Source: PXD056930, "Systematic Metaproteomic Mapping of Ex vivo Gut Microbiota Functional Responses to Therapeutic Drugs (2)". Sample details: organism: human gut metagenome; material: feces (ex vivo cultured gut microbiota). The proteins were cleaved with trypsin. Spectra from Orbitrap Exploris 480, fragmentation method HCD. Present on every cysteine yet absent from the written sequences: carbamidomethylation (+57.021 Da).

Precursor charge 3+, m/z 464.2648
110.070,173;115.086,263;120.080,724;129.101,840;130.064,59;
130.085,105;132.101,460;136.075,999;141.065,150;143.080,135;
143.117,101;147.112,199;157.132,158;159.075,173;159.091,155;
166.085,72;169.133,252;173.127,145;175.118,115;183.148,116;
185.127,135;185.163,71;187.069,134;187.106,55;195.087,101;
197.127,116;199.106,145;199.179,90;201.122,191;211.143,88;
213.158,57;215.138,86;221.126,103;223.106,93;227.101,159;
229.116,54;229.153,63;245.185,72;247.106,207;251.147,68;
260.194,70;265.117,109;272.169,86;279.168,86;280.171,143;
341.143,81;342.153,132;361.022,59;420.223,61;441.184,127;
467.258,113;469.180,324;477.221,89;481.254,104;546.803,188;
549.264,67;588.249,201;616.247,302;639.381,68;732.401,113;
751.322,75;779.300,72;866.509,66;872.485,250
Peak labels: 147.112 y1, 260.194 y2, 420.223 y3, 549.264 y4, 872.485 y7, 143.080 b2, 129.101 y1-H2O, 130.085 y1-NH3, 115.086 a2, 120.080 imm(F)
ID: AATFKPLIECLK, 0.99
Chemical formula: C64H107N15O17S
Calculated mass: 1389.7690 Da
Precursor error: +2.6 ppm
Share of listed intensity explained: 26%
Bonds covered: 6 of 11
Measured neutral mass: 1389.773 Da